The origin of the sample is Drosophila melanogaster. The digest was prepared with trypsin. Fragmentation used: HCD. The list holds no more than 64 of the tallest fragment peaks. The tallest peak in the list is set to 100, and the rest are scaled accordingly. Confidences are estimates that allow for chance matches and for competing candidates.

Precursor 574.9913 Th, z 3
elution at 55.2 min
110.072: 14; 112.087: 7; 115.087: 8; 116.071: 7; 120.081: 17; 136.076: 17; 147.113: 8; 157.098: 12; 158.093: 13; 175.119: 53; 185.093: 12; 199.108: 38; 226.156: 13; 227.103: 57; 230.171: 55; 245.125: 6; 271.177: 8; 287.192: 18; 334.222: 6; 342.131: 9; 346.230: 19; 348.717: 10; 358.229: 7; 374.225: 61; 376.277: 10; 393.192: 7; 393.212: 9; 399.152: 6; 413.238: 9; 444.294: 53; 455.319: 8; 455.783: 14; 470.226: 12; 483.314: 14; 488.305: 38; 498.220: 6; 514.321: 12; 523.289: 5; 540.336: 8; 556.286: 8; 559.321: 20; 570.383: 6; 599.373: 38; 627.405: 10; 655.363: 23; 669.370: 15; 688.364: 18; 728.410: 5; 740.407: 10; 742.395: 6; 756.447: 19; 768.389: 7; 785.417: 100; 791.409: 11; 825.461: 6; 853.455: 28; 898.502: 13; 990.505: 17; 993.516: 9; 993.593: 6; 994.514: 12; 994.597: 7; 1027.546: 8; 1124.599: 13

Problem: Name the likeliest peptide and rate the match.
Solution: GSPK[TMT6plex]PEIPEDGVLR
Reliability: 99%
Alternative assignments: nothing close

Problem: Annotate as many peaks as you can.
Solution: immonium R-17 112.087, y1-17 158.093, y1 175.119, cleaved tag 230.171, y2-17 271.177, internal PED 342.131, b5^2+ 348.717, y7^2+ 393.212, internal PEDG 399.152, b6^2+ 413.238, y4 444.294, internal PEDGV 498.220, y5 559.321, b4 599.373, y6 688.364, y7-17 768.389, y7 785.417, y8 898.502, y9 1027.546, y10 1124.599